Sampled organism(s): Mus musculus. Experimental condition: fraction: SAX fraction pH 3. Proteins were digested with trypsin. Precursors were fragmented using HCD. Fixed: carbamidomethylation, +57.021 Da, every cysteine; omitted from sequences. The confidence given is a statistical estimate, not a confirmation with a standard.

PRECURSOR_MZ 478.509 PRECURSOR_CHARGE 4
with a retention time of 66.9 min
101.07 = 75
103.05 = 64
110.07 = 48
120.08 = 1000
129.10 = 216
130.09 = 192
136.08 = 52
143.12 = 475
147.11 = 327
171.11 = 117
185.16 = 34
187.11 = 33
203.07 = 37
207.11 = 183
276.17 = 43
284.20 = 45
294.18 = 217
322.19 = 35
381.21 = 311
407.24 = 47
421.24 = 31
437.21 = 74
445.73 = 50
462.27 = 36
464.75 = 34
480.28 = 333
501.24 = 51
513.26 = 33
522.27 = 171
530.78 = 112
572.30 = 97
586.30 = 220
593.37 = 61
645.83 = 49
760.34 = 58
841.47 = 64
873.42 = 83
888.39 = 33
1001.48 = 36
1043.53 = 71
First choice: GILYRTHSDQFLVSFK (near certain)
Modified residues: none | Chemical formula: C89H135N23O24 | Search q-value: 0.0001 | Protein: ATP synthase F(1) complex subunit gamma, mitochondrial (Atp5f1c, Q91VR2) | Location: 139-154 | Species: Mus musculus
Marked peaks: immonium Q at 101.07 | immonium H at 110.07 | immonium F at 120.08 | y1-18 at 129.10 | y1-17 at 130.09 | immonium Y at 136.08 | a2 at 143.12 | y1 at 147.11 | b2 at 171.11 | VS internal at 187.11 | SD internal at 203.07 | y2-18 at 276.17 | b3 at 284.20 | y2 at 294.18 | y3 at 381.21 | b7^2+ at 421.24 | y4-18 at 462.27 | b8^2+ at 464.75 | y4 at 480.28 | b9-18^2+ at 513.26 | b9^2+ at 522.27 | b10^2+ at 586.30 | y5 at 593.37 | y11-18^2+ at 645.83 | b7 at 841.47 | b9 at 1043.53